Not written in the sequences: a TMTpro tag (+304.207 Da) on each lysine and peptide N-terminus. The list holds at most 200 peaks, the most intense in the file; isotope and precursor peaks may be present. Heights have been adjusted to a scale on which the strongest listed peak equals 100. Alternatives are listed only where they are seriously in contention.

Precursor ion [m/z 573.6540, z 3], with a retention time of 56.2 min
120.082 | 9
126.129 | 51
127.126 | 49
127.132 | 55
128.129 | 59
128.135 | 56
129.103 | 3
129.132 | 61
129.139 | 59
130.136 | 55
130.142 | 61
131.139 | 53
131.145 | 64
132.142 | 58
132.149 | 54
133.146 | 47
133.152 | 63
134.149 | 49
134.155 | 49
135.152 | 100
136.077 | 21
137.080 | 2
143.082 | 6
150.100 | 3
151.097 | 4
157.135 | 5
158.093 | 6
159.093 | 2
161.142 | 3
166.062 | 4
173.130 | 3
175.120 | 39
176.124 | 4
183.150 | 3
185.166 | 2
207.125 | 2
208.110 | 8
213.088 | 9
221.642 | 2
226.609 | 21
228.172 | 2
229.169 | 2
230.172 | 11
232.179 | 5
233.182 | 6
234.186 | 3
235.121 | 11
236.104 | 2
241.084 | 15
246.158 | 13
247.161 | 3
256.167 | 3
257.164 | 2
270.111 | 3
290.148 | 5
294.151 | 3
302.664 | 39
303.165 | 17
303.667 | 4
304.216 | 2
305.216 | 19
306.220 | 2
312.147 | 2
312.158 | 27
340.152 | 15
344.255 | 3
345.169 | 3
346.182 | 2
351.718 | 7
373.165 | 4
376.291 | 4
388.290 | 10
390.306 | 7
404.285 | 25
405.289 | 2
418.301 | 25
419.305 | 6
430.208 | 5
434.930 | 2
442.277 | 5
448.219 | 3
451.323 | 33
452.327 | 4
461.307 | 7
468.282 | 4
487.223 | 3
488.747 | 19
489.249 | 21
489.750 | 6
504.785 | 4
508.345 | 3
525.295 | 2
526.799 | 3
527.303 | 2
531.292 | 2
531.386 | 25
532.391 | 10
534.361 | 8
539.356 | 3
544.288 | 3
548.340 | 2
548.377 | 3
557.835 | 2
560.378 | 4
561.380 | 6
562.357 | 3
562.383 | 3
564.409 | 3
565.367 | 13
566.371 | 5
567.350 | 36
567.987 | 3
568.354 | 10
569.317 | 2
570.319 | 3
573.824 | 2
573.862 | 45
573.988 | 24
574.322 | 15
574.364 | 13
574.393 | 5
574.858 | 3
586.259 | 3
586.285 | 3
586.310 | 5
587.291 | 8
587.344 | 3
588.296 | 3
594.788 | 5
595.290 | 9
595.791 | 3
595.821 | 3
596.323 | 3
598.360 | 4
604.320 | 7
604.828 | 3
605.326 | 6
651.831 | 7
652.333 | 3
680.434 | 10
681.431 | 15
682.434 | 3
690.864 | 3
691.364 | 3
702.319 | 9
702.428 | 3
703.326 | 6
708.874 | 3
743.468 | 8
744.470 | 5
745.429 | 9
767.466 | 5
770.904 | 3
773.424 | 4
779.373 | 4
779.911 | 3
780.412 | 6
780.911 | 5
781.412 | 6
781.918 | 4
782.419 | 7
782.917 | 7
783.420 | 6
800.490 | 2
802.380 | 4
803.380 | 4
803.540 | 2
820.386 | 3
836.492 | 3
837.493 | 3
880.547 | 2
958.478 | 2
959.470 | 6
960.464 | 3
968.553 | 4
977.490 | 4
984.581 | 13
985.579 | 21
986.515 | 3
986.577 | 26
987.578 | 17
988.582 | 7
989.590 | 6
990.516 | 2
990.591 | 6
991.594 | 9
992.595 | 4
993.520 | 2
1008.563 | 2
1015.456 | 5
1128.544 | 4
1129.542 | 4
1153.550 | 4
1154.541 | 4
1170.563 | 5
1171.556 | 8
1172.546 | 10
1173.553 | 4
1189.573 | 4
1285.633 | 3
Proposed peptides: {"ILPDGTVDGTRDR": "99%"}
Modified residues: only the fixed ones
Elemental formula: C66[13C]7H124N20[15N]2O25
Theoretical neutral mass: 1717.9284 Da
Precursor error: +6.9 ppm
Cleavages seen: 7 of 12
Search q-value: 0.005
Protein match: Fibroblast growth factor 1 (Fgf1, P61148)
Protein's organism: Mus musculus
Order taken from the database: P3-D4, T6-D8, G9-R11
Fragment ions: {"126.129": "tag reporter", "127.126": "tag reporter", "127.132": "tag reporter", "128.129": "tag reporter", "128.135": "tag reporter", "129.132": "tag reporter", "129.139": "tag reporter", "130.136": "tag reporter", "130.142": "tag reporter", "131.139": "tag reporter", "131.145": "tag reporter", "132.142": "tag reporter", "132.149": "tag reporter", "133.146": "tag reporter", "133.152": "tag reporter", "134.149": "tag reporter", "134.155": "tag reporter", "135.152": "tag reporter", "158.093": "y1-NH3", "175.120": "y1", "176.124": "y1 M+1", "270.111": "int(PDG)", "290.148": "y2", "294.151": "y5-NH3++", "302.664": "y5++", "303.165": "y5++ M+1", "303.667": "y5++ M+2", "305.216": "whole tag", "306.220": "whole tag M+1", "390.306": "a1", "418.301": "b1", "419.305": "b1 M+1", "430.208": "int(DGTR)", "488.747": "y9++", "489.249": "y9++ M+1", "489.750": "y9++ M+2", "531.386": "b2", "532.391": "b2 M+1", "586.310": "y5-H2O", "587.291": "y5-NH3", "588.296": "y5-NH3 M+1", "594.788": "y11++", "604.320": "y5", "605.326": "y5 M+1", "702.319": "y6-NH3", "703.326": "y6-NH3 M+1", "743.468": "b4", "744.470": "b4 M+1", "800.490": "b5", "958.478": "y9-H2O", "1170.563": "y11-H2O"}

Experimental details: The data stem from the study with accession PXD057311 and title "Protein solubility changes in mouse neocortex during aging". organism=Mus musculus. The study examines how protein solubility changes in mouse neocortex during aging, profiling the insoluble proteome (insolubilome) as a readout of proteostasis. Neocortex tissue fractions from mice of different ages were labelled with 18-plex TMT, pooled and fractionated, so every run contains all conditions. The sample: run type: fraction series; material: neocortex; fraction: basic pH fraction 64. The peptides result from digestion with trypsin. MS2 spectra: HCD, acquired on Orbitrap Exploris 480.